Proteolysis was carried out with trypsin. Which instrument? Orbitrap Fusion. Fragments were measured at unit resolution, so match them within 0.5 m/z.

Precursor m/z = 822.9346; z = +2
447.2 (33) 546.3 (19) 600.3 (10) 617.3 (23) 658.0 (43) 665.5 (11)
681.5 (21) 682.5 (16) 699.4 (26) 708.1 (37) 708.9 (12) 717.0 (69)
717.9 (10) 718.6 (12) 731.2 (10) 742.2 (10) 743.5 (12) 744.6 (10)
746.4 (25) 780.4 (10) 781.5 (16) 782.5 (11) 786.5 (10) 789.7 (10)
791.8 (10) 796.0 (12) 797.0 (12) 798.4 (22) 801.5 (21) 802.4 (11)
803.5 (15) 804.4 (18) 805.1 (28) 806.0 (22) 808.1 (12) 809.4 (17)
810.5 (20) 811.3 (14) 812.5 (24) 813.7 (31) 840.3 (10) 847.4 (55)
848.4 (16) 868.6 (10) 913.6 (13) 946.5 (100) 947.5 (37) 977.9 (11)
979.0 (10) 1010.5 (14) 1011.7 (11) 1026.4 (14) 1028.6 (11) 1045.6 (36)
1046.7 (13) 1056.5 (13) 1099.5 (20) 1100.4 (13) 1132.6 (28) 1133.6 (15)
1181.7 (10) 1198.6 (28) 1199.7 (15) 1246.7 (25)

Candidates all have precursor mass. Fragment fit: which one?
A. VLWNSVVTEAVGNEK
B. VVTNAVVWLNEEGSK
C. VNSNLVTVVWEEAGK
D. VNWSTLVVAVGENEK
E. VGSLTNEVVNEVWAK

Option A.

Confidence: 99%
Assignments:
447.2 → y4
546.3 → y5
600.3 → b5
617.3 → y6
699.4 → b6
717.0 → y13^2+
746.4 → y7
780.4 → b7-H2O
798.4 → b7
813.7 → p-H2O^2+
847.4 → y8
848.4 → y8 iso1
946.5 → y9
947.5 → y9 iso1
1010.5 → b9-H2O
1028.6 → b9
1045.6 → y10
1046.7 → y10 iso1
1099.5 → b10
1100.4 → b10 iso1
1132.6 → y11
1133.6 → y11 iso1
1198.6 → b11
1199.7 → b11 iso1
1246.7 → y12